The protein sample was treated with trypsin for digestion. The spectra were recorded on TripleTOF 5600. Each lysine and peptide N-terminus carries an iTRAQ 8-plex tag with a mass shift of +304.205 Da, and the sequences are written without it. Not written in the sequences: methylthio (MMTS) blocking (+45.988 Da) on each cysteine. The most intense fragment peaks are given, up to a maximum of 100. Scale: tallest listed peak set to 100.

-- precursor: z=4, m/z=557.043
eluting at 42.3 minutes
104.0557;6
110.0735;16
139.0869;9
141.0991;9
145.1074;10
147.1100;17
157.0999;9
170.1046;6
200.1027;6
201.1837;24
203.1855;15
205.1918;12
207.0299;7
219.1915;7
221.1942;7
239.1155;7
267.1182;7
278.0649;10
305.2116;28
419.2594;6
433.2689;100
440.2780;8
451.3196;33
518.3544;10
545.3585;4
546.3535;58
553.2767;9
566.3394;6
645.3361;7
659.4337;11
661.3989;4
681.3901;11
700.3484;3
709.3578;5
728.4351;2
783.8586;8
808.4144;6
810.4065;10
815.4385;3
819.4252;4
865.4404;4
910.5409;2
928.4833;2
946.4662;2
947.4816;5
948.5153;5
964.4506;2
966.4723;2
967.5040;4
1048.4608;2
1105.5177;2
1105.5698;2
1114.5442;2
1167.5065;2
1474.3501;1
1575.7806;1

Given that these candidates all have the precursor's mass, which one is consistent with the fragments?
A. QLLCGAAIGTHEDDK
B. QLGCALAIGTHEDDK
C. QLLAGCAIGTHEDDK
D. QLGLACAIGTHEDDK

Choose A, QLLCGAAIGTHEDDK.

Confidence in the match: high
Peak annotations:
| m/z | ion |
|---|---|
| 451.3196 | y1 |
| 566.3394 | y2 |
| 810.4065 | y4 |
| 947.4816 | y5 |
| 1105.5177 | y7 |
| 553.2767 | y7 2+ |
| 645.3361 | y9 2+ |
| 709.3578 | y11 2+ |
| 783.8586 | y12 2+ |
| 433.2689 | b1 |
| 546.3535 | b2 |
| 659.4337 | b3 |
| 865.4404 | b5 |
| 700.3484 | y11-H2O 2+ |
| 518.3544 | a2 |
| 200.1027 | GAA internal |
| 110.0735 | imm. H |
| 305.2116 | whole tag |